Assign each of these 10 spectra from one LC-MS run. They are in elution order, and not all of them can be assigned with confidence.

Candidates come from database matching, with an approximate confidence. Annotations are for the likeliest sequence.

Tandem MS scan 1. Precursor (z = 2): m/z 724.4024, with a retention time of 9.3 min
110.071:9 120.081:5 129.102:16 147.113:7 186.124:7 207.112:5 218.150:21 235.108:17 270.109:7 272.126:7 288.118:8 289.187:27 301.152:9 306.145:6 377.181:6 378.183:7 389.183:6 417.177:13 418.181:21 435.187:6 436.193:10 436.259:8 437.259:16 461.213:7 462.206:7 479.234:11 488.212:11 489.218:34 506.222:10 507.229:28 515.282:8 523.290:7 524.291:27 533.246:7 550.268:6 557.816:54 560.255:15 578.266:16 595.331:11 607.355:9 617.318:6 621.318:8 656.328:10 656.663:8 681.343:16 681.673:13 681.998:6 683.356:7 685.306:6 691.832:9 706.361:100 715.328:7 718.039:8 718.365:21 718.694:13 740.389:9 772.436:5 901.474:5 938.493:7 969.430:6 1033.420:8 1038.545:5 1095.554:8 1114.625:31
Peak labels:
  1114.625 y10
  557.816 y10(2+)
  607.355 y11(2+) +V
  235.108 b2 +AY
  207.112 a2
Plausible peptides:
#1 AYVPGKSKEEIAR - 90%
PTMs: none
Monoisotopic mass: 1446.7831 Da

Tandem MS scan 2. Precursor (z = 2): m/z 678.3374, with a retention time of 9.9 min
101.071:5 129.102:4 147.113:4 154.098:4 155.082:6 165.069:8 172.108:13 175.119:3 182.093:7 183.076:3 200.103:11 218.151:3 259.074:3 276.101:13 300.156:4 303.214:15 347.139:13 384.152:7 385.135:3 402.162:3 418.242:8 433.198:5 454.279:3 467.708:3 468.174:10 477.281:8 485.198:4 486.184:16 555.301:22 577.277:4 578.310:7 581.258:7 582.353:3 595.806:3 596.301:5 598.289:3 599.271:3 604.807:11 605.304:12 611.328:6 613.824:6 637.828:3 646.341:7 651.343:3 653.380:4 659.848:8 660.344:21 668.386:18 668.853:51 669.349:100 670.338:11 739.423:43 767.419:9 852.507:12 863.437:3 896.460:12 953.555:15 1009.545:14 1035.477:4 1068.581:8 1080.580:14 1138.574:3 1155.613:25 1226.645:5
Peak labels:
  147.113 y1 +K
  218.151 y2 +A
  454.279 y4 +HV
  653.380 y7 +AGA
  767.419 y8 +N
  896.460 y9 +E
  1009.545 y10 +L
  1080.580 y11 +A
  276.101 b2 +M[+15.9949]Q
  347.139 b3 +A
  129.102 y1-H2O
  259.074 b2-NH3
  646.341 p-CH4SO(2+)
  101.071 immonium Q
Plausible peptides:
#1 M[+15.9949]QALENAGAHVAK - 90%
PTMs: oxidation on M1
Monoisotopic mass: 1354.6663 Da

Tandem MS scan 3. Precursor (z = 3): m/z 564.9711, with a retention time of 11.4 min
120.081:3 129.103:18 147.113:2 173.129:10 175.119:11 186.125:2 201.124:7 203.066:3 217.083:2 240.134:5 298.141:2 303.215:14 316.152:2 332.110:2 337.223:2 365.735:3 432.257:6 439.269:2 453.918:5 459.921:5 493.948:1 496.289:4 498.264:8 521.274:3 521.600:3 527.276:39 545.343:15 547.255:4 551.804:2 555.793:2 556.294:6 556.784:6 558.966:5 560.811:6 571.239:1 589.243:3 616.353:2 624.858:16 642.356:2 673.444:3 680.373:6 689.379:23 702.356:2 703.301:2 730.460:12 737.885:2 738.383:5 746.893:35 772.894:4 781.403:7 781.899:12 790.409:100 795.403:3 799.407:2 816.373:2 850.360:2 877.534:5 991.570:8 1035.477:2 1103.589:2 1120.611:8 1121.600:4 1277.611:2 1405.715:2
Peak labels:
  175.119 y1 +R
  303.215 y2 +K
  432.257 y3 +E
  545.343 y4 +L
  673.444 y5 +K
  337.223 y5(2+)
  730.460 y6 +G
  365.735 y6(2+)
  877.534 y7 +F
  439.269 y7(2+)
  991.570 y8 +N
  496.289 y8(2+)
  1120.611 y9 +E
  560.811 y9(2+)
  624.858 y10(2+) +K
  689.379 y11(2+) +E
  459.921 y11(3+)
  746.893 y12(2+) +D
  498.264 y12(3+)
  790.409 y13(2+) +S
  527.276 y13(3+)
  201.124 b2 +IS
  316.152 b3 +D
  816.373 b7
  1103.589 y9-NH3
  551.804 y9-H2O(2+)
  680.373 y11-H2O(2+)
  737.885 y12-H2O(2+)
  738.383 y12-NH3(2+)
  781.403 y13-H2O(2+)
  781.899 y13-NH3(2+)
  298.141 b3-H2O
  173.129 a2
  558.966 p-H2O(3+)
  186.125 internal GK
  203.066 internal SD
  332.110 internal SDE
  120.081 immonium F
Plausible peptides:
#1 ISDEKENFGKLEKR - 99%
PTMs: none
Monoisotopic mass: 1691.8842 Da

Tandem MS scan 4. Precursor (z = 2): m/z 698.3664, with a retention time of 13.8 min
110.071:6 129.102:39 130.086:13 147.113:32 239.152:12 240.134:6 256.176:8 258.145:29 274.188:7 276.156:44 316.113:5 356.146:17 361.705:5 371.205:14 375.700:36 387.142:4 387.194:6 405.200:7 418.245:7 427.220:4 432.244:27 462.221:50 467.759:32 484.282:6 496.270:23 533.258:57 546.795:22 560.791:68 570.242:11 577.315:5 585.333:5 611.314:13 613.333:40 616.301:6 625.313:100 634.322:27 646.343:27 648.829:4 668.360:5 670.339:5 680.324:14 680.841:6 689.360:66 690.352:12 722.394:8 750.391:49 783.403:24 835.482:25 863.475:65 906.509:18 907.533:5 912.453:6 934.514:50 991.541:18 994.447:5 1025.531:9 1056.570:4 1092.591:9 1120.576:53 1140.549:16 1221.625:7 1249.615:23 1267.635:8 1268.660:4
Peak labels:
  147.113 y1 +K
  276.156 y2 +E
  405.200 y3 +E
  462.221 y4 +G
  533.258 y5 +A
  646.343 y6 +L
  783.403 y7 +H
  912.453 y8 +E
  1025.531 y9 +L
  1140.549 y10 +D
  648.829 y11(2+) +R
  256.176 b2 +VR
  371.205 b3 +D
  484.282 b4 +L
  613.333 b5 +E
  750.391 b6 +H
  375.700 b6(2+)
  863.475 b7 +L
  432.244 b7(2+)
  934.514 b8 +A
  467.759 b8(2+)
  991.541 b9 +G
  496.270 b9(2+)
  1120.576 b10 +E
  560.791 b10(2+)
  1249.615 b11 +E
  625.313 b11(2+)
  129.102 y1-H2O
  130.086 y1-NH3
  258.145 y2-H2O
  387.194 y3-H2O
  239.152 b2-NH3
  616.301 b11-H2O(2+)
  585.333 a5
  722.394 a6
  835.482 a7
  1221.625 a11
  689.360 p-H2O(2+)
  316.113 internal GEE
  110.071 immonium H
Plausible peptides:
#1 VRDLEHLAGEEK - 99%
PTMs: none
Monoisotopic mass: 1394.7154 Da

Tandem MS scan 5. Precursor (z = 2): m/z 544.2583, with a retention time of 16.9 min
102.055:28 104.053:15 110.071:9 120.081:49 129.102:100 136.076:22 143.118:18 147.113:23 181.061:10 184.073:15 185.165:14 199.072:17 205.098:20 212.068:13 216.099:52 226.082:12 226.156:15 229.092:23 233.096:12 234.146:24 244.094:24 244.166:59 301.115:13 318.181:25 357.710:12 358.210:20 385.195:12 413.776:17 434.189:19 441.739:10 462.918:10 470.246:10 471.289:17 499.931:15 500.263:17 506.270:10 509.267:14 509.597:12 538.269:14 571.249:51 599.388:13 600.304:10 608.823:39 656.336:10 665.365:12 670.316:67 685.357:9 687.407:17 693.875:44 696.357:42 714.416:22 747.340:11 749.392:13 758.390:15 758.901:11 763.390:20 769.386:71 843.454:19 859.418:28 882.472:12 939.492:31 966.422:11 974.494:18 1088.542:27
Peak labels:
  147.113 y1 +K
  234.146 y2 +S
  696.357 y6
  859.418 y7 +Y
  229.092 b2 +NN
  129.102 y1-H2O
  212.068 b2-NH3
  102.055 immonium E
  136.076 immonium Y
Plausible peptides:
#1 NNYGEYISK - 90%
PTMs: none
Monoisotopic mass: 1086.4982 Da
Likely interfering peptide: NEGIKNMEDKLNPK/3 at m/z 543.95, with b2 244.094, y2 244.166, b3 301.115, y3 358.210, y4 471.289, y5 599.388, b6 656.336, y6 714.416, y7 843.454, y8 974.494, y9 1088.542

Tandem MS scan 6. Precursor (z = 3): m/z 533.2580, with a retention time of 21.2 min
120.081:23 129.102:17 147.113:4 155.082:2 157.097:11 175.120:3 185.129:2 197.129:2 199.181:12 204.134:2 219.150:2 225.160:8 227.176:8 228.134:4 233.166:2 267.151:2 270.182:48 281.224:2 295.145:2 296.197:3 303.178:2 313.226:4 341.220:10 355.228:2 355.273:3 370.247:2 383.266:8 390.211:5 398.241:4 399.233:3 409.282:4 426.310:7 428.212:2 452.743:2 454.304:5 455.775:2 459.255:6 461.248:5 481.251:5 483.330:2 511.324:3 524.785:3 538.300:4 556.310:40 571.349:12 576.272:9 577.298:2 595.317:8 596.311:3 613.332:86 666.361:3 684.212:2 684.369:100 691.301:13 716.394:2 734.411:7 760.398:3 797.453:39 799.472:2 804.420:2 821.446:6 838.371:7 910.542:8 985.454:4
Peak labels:
  175.120 y1 +R
  303.178 y3 +GA
  390.211 y4 +S
  461.248 y5 +A
  576.272 y6 +D
  691.301 y7 +D
  838.371 y8 +F
  613.332 b6
  760.398 b7 +F
  595.317 b6-H2O
  596.311 b6-NH3
  120.081 immonium F
Plausible peptides:
#1 SKNSPVFFDDASGAR - 99%
PTMs: none
Monoisotopic mass: 1596.7532 Da

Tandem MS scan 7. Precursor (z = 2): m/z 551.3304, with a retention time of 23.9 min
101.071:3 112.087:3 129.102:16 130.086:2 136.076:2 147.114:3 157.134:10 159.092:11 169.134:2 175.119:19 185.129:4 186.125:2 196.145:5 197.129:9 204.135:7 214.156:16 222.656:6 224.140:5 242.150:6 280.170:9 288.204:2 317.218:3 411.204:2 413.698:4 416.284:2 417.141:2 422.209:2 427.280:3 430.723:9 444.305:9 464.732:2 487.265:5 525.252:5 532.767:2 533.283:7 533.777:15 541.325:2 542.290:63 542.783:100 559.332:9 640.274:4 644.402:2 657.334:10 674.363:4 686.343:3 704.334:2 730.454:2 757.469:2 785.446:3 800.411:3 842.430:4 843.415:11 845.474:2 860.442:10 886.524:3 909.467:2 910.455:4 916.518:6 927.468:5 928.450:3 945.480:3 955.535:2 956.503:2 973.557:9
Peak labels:
  147.114 y1 +K
  204.135 y2 +G
  317.218 y3 +I
  416.284 y4 +V
  644.402 y6 +LD
  757.469 y7 +I
  886.524 y8 +E
  973.557 y9 +S
  785.446 b7
  955.535 b9 +IG
  129.102 y1-H2O
  130.086 y1-NH3
  186.125 y2-H2O
Plausible peptides:
#1 KSEILDVIGK - 90%
PTMs: none
Monoisotopic mass: 1100.6441 Da

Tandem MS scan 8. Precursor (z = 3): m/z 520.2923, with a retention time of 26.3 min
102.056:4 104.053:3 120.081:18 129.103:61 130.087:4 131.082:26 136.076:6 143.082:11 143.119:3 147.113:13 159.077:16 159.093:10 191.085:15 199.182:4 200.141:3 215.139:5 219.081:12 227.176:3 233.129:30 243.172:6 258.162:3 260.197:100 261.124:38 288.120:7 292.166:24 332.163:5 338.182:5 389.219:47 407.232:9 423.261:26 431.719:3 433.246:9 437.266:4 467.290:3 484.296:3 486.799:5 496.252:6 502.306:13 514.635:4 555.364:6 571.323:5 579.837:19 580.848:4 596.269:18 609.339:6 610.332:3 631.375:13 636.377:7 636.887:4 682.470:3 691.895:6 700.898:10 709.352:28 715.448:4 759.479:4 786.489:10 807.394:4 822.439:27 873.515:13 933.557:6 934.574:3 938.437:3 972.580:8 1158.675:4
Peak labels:
  147.113 y1 +K
  260.197 y2 +L
  631.375 y6
  759.479 y7 +K
  873.515 y8 +N
  437.266 y8(2+)
  972.580 y9 +V
  486.799 y9(2+)
  1158.675 y10 +W
  579.837 y10(2+)
  636.377 y11(2+) +I
  700.898 y12(2+) +E
  159.077 b2 +SA
  288.120 b3 +E
  129.103 y1-H2O
  130.087 y1-NH3
  243.172 y2-NH3
  571.323 y10-NH3(2+)
  691.895 y12-H2O(2+)
  131.082 a2
  102.056 immonium E
  159.093 immonium W
Plausible peptides:
#1 SAEIWVNKGNSLLK - 99%
PTMs: none
Monoisotopic mass: 1557.8515 Da
Likely interfering peptide: SMLLEEYR/2 at m/z 520.76, with b2 219.081, b3 332.163, y2 338.182, y4 596.269, y5 709.352, y6 822.439

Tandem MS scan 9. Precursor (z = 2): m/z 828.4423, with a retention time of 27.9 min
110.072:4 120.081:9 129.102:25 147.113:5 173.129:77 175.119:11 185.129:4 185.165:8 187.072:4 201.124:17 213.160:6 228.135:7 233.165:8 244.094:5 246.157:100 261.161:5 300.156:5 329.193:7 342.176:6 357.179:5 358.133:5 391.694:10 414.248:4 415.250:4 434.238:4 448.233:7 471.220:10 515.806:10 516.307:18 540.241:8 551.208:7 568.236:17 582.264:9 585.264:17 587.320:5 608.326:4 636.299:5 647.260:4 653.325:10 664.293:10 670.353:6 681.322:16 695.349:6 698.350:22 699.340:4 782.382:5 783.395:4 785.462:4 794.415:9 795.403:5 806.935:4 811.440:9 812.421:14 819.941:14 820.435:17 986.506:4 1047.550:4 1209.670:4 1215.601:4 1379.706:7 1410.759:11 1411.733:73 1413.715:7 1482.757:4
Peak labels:
  175.119 y1 +R
  246.157 y2 +A
  515.806 y9(2+)
  261.161 b2 +FL
  782.382 b6
  233.165 a2
  120.081 immonium F
Plausible peptides:
#1 FLSYDRTLLVSDAR - 90%
PTMs: none
Monoisotopic mass: 1654.8679 Da

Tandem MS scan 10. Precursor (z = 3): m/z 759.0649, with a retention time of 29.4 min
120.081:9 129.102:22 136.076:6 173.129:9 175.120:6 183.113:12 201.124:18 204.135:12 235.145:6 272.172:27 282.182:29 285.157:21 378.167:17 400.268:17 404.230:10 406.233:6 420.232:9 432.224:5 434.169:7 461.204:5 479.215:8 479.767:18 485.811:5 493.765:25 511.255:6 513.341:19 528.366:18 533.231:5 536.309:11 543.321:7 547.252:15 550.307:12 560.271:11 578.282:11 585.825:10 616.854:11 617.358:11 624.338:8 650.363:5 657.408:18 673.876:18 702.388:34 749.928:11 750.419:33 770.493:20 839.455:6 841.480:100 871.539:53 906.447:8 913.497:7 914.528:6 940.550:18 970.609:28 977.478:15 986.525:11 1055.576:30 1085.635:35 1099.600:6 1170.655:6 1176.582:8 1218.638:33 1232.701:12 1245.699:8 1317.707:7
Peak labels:
  204.135 y2 +GK
  513.341 y5 +PLV
  906.447 y8 +DM[+15.9949]M
  977.478 y9 +A
  1176.582 y11 +AQ
  839.455 b8
  420.232 b8(2+)
  986.525 b9 +F
  493.765 b9(2+)
  1099.600 b10 +I
  550.307 b10(2+)
  1170.655 b11 +A
  585.825 b11(2+)
  129.102 y1-H2O
  617.358 b6-H2O
  120.081 immonium F
Plausible peptides:
#1 KIANAHGFFIAQADM[+15.9949]MPLVGK - 45%
#2 KIANAHGFFIAQADMM[+15.9949]PLVGK - 40%
The fragments leave the site open.
Likely interfering peptide: VTVYDVPANDLIAK/2 at m/z 759.42, with b2 201.124, b5 578.282, y8 841.480, y9 940.550, y10 1055.576, y11 1218.638, y12 1317.707

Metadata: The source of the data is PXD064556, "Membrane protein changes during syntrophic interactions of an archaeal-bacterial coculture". The study covers Nitratidesulfovibrio vulgaris str. Hildenborough and Methanococcus maripaludis S2. Experimental condition: treatment: monoculture; material: whole cells; medium: CCMA medium, anaerobic, 37 °C; time: stationary phase. Protease for the digest: trypsin. The fragmentation method was HCD, and the measurements were made on Orbitrap Exploris 480.